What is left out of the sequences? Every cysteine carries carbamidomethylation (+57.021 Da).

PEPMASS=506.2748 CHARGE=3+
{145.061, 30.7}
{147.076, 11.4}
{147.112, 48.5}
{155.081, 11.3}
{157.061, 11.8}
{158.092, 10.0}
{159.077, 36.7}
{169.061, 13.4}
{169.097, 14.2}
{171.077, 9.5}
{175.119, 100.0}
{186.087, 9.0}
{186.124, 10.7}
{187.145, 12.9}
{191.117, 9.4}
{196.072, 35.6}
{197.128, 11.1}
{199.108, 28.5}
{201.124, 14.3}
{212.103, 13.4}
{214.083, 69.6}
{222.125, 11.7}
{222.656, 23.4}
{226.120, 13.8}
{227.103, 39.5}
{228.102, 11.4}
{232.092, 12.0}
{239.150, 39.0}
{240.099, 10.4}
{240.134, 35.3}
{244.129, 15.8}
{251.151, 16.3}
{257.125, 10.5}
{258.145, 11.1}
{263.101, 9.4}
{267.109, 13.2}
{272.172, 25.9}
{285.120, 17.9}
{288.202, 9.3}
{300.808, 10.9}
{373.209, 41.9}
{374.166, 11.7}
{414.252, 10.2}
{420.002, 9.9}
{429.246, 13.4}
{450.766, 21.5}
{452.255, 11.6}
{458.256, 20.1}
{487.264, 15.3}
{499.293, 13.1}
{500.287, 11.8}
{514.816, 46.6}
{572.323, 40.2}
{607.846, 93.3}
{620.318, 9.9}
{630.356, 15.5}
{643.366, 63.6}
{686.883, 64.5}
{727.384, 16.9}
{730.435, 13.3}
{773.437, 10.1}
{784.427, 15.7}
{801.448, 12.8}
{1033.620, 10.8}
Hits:
1) GSSAADKVVEEIRR | 99%
PTMs: none; Formula: C62H109N21O23; Precursor mass error: +1.4 ppm; Share of listed intensity explained: 51%; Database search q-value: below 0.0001; Protein's organism: Rattus norvegicus; Residues whose order the peaks leave open: V9-E11, I12-R13
Fragment annotation:
{145.061, 30.7} (b2)
{147.076, 11.4} (unknown)
{147.112, 48.5} (unknown)
{155.081, 11.3} (unknown)
{157.061, 11.8} (unknown)
{158.092, 10.0} (y1-NH3)
{159.077, 36.7} (int(SA))
{169.061, 13.4} (unknown)
{169.097, 14.2} (unknown)
{171.077, 9.5} (unknown)
{175.119, 100.0} (y1)
{186.087, 9.0} (unknown)
{186.124, 10.7} (unknown)
{187.145, 12.9} (unknown)
{191.117, 9.4} (unknown)
{196.072, 35.6} (unknown)
{197.128, 11.1} (unknown)
{199.108, 28.5} (unknown)
{201.124, 14.3} (unknown)
{212.103, 13.4} (unknown)
{214.083, 69.6} (b3-H2O)
{222.125, 11.7} (unknown)
{222.656, 23.4} (y3++)
{226.120, 13.8} (unknown)
{227.103, 39.5} (unknown)
{228.102, 11.4} (unknown)
{232.092, 12.0} (b3)
{239.150, 39.0} (unknown)
{240.099, 10.4} (unknown)
{240.134, 35.3} (unknown)
{244.129, 15.8} (int(DK))
{251.151, 16.3} (unknown)
{257.125, 10.5} (unknown)
{258.145, 11.1} (unknown)
{263.101, 9.4} (unknown)
{267.109, 13.2} (unknown)
{272.172, 25.9} (unknown)
{285.120, 17.9} (b4-H2O)
{288.202, 9.3} (unknown)
{300.808, 10.9} (unknown)
{373.209, 41.9} (unknown)
{374.166, 11.7} (b5)
{414.252, 10.2} (unknown)
{420.002, 9.9} (unknown)
{429.246, 13.4} (y11+++)
{450.766, 21.5} (y7++)
{452.255, 11.6} (unknown)
{458.256, 20.1} (y12+++)
{487.264, 15.3} (y13+++)
{499.293, 13.1} (unknown)
{500.287, 11.8} (unknown)
{514.816, 46.6} (y8++)
{572.323, 40.2} (y9++)
{607.846, 93.3} (y10++)
{620.318, 9.9} (unknown)
{630.356, 15.5} (unknown)
{643.366, 63.6} (y11++)
{686.883, 64.5} (y12++)
{727.384, 16.9} (unknown)
{730.435, 13.3} (unknown)
{773.437, 10.1} (unknown)
{784.427, 15.7} (y6-NH3)
{801.448, 12.8} (y6)
{1033.620, 10.8} (unknown)

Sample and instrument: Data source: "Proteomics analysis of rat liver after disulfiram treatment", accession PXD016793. Origin (species): Rattus norvegicus. The sample: strain: Sprague-Dawley; material: liver; treatment: none (standard diet alone); dose: 0 mg/kg body weight; medium: standard diet; time: 12 weeks. The proteins had been digested by trypsin. Measured on Q Exactive (HCD).